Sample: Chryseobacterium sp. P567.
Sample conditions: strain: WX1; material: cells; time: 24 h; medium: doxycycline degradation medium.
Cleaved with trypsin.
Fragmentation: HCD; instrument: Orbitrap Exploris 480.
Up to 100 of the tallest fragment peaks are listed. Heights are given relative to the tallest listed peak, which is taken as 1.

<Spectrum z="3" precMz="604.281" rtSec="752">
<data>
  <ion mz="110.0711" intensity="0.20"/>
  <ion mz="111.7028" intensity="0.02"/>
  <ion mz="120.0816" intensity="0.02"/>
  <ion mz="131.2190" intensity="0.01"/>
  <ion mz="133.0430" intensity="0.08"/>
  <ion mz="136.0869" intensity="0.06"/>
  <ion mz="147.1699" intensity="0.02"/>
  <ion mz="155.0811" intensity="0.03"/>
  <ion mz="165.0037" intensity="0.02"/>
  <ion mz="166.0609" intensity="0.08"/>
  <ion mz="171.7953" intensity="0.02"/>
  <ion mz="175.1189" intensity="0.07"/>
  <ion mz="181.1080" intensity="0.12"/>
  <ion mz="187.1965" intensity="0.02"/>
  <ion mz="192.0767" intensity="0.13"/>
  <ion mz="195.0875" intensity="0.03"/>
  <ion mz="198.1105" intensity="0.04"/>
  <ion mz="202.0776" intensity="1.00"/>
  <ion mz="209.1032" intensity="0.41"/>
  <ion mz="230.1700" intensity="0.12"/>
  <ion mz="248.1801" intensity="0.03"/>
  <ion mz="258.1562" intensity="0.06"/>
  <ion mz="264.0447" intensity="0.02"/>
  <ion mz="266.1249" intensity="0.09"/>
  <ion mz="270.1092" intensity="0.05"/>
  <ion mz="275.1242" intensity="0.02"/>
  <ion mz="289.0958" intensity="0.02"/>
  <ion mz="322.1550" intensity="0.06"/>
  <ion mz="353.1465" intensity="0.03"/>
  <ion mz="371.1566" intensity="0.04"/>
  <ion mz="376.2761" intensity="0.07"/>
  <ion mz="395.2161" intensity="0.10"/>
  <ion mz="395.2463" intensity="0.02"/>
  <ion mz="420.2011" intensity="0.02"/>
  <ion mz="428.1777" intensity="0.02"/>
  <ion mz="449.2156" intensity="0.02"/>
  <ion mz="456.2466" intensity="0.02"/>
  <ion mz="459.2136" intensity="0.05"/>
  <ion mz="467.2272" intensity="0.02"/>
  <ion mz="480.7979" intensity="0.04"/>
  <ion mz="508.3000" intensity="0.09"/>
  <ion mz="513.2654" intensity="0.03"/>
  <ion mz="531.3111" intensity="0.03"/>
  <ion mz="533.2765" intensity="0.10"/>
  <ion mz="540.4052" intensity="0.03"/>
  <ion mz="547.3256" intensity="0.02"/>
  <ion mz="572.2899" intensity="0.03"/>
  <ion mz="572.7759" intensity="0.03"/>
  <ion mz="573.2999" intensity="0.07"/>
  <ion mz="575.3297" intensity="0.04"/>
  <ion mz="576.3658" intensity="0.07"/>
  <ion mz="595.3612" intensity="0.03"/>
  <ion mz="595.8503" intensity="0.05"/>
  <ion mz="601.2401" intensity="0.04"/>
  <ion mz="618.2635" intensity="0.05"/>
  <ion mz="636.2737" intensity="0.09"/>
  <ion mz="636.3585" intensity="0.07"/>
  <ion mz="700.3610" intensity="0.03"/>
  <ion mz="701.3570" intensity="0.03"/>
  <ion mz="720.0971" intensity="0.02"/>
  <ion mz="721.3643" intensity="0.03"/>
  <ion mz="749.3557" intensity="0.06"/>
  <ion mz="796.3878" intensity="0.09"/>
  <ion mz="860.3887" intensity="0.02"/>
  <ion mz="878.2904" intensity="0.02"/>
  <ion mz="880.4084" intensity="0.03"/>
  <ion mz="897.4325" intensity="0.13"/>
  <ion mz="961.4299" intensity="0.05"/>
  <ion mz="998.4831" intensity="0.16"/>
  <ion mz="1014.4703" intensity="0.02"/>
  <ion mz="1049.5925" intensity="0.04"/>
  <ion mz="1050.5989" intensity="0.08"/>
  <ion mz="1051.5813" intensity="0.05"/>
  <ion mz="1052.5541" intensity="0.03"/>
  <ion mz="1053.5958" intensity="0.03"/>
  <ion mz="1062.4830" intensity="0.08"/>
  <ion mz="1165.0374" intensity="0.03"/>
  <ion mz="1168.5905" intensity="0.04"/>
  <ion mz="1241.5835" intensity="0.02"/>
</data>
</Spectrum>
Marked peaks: 175.12 is y1; 322.16 is y2; 459.21 is y3; 700.36 is y5; 860.39 is y6; 961.43 is y7; 1062.48 is y8; 209.10 is b2; 266.12 is b3; 636.27 is b7; 749.36 is b8; 258.16 is y2-CH4SO; 395.22 is y3-CH4SO; 508.30 is y4-CH4SO; 636.36 is y5-CH4SO; 796.39 is y6-CH4SO; 897.43 is y7-CH4SO; 998.48 is y8-CH4SO; 1168.59 is y10-CH4SO; 618.26 is b7-H2O; 467.23 is b10-H2O^2+; 181.11 is a2; 721.36 is a8; 270.11 is int GPD; 371.16 is int GPDT; 110.07 is H immonium; 133.04 is C(cam) immonium
Peptide: AHGPDTGITTC(cam)QLHM(ox)R (prob. 99%)
Modifications: carbamidomethylation on C11 and oxidation on M15
Molecular formula: C73H119N25O25S2
Calculated mass: 1809.8250 Da
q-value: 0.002